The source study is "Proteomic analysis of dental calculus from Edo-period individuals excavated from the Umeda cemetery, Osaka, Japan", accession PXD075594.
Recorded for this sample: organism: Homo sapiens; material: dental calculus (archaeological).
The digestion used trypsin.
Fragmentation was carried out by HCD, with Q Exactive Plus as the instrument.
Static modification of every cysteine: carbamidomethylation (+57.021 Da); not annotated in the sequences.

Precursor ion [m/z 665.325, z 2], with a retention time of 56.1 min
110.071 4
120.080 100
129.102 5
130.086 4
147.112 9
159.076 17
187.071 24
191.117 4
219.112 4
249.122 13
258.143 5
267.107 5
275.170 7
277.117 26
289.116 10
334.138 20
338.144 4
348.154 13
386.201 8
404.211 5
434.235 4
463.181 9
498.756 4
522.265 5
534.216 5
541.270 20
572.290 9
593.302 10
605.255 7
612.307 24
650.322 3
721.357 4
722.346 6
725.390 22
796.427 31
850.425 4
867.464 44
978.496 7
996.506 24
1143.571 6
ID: DAFEAALAHEQK [0.99]
Chemical formula: C58H88N16O20; Intensity explained: 92%; Cleavages seen: 10 of 11; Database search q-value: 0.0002; Measured neutral mass: 1328.635 Da; Order not shown by the fragments: D1-A2
Interpreted peaks:
110.071 4 imm(H)
120.080 100 imm(F)
129.102 5 y1-H2O
130.086 4 y1-NH3
147.112 9 y1
159.076 17 a2
187.071 24 b2
191.117 4 internal AF-CO
219.112 4 internal AF
249.122 13 internal FE-CO
258.143 5 y2-NH3
267.107 5 internal HE
275.170 7 y2
277.117 26 internal FE
289.116 10 n/a
334.138 20 b3
338.144 4 internal AHE
348.154 13 internal AFE
386.201 8 y3-H2O
404.211 5 y3
434.235 4 y8^2+
463.181 9 b4
498.756 4 y9^2+
522.265 5 n/a
534.216 5 b5
541.270 20 y4
572.290 9 y10^2+
593.302 10 n/a
605.255 7 b6
612.307 24 y5
650.322 3 n/a
721.357 4 n/a
722.346 6 n/a
725.390 22 y6
796.427 31 y7
850.425 4 n/a
867.464 44 y8
978.496 7 y9-H2O
996.506 24 y9
1143.571 6 y10